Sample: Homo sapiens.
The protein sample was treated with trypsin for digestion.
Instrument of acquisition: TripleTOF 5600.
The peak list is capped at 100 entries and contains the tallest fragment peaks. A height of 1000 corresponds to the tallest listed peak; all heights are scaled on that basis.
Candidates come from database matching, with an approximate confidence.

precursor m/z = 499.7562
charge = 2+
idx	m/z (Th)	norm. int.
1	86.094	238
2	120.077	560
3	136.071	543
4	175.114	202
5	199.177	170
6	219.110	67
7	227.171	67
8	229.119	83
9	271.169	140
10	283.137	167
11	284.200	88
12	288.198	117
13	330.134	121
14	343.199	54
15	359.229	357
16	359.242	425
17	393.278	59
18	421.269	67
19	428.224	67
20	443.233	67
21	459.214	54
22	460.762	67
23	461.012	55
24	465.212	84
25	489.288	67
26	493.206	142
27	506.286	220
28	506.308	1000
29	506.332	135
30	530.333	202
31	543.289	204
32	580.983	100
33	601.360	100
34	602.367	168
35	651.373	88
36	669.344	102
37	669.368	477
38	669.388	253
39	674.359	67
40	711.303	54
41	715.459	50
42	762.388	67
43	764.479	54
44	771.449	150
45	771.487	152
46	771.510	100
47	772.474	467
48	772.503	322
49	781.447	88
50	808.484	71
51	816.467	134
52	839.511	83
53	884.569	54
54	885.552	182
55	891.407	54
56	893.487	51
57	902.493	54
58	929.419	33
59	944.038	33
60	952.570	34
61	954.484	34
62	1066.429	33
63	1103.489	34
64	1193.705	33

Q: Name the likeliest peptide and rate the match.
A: [Gln->pyro-Glu]-QAFYFALR
Match probability: 0.99
Also possible: nothing close

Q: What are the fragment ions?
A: y4 = 506.308; y5 = 669.368; y3 = 359.242; immonium L/I = 86.094; b4 = 493.206; y2 = 288.198; a4 = 465.212; y4-NH3 = 489.288; b6 = 711.303